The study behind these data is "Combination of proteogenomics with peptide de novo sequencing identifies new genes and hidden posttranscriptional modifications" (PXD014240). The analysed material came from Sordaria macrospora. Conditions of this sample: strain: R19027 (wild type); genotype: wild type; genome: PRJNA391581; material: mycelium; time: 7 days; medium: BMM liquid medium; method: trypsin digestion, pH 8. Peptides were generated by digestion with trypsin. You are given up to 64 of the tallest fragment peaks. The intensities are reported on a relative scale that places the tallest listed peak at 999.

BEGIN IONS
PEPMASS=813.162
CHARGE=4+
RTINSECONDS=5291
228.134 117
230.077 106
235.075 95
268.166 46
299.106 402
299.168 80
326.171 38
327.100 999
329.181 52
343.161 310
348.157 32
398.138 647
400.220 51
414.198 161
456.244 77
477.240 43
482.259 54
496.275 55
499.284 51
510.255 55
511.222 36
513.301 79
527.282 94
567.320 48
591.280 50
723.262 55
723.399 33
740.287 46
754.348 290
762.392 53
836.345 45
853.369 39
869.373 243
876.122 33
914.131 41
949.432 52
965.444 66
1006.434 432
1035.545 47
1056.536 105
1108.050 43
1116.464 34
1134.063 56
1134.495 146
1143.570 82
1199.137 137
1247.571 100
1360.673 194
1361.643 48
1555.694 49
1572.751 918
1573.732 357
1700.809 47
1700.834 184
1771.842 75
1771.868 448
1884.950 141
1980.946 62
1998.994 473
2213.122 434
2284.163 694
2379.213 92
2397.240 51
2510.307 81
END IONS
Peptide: YM[Dioxidation]ALNDLLATLNIAKPDLLQHDYNTSNR, probability 85%
Mods: dioxidation on M2
Formula: C141H225N39O47S
Cleavages seen: 21 of 27
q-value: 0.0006
Protein: TATA-binding protein interacting (TIP20) domain-containing protein (SMACR_07972, A0A8S8ZMD9)
Taxon: Sordaria macrospora
Order taken from the database: Y1-M2, N5-D6, P16-D17, T25-R28
Peak annotations: 327.100 (b2+); 1572.751 (y13+); 2284.163 (y20+); 398.138 (b3+); 1998.994 (y17+); 1771.868 (y15+); 2213.122 (y19+); 1006.434 (y8+); 299.106 (a2+); 343.161 (LND internal); 754.348 (y6+); 869.373 (y7+); 1360.673 (y11+); 1700.834 (y14+); 414.198 (ALND internal); 1134.495 (y9+); 1884.950 (y16+); 1199.137 (y21++); 228.134 (LN internal); 230.077 (ND internal); 1056.536 (y18++); 1247.571 (y10+); 235.075 (M[Dioxidation]A internal); 2379.213 (y21-H2O+); 2510.307 (y22+); 456.244 (LNDL internal); 1134.063 (y20-NH3++); 723.262 (b6-NH3+); 949.432 (b8-NH3+); 329.181 (TLN internal); 2397.240 (y21+); 400.220 (ATLN internal); 591.280 (y5+); 1555.694 (y13-NH3+); 740.287 (b6+); 836.345 (b7-NH3+); 477.240 (y4+); 853.369 (b7+); 326.171 (PDL internal); 511.222 (b4+); 1116.464 (y9-H2O+); 348.157 (M[Dioxidation]AL internal)